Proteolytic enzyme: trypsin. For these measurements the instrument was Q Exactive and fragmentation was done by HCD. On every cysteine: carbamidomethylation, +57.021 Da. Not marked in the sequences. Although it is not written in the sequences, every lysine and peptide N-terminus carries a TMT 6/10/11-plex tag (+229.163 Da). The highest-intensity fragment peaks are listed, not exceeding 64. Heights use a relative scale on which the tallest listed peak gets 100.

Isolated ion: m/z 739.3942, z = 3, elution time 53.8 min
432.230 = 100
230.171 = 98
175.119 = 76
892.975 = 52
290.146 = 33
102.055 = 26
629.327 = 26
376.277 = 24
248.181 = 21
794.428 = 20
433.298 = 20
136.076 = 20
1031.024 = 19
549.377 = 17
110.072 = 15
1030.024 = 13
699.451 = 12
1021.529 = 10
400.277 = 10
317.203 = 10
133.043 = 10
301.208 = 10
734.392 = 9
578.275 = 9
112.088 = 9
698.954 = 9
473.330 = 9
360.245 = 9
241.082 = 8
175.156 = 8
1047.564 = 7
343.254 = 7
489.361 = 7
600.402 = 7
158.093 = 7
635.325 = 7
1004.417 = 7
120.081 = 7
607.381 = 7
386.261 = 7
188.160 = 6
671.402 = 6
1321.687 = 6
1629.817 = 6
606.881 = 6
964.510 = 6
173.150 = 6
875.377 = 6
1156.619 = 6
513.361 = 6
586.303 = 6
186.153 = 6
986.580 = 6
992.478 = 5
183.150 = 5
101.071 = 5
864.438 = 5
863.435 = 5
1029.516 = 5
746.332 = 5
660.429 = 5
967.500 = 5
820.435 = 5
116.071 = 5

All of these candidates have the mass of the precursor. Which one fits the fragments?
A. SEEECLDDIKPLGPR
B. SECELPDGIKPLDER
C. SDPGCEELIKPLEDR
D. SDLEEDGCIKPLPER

C = SDPGCEELIKPLEDR.

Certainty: 99%
Interpreted peaks: y1 (175.119) | y2 (290.146) | y5 (629.327) | y6 (986.580) | y8++ (606.881) | y9++ (671.402) | y13++ (892.975) | b1 (317.203) | b2 (432.230) | b4 (586.303) | b5 (746.332) | b6 (875.377) | b7 (1004.417) | b10++ (794.428) | b14++ (1021.529) | y1-NH3 (158.093) | imm. E (102.055) | imm. R-NH3 (112.088) | imm. C(cam) (133.043) | tag ion (230.171) | y8++ isotope (607.381)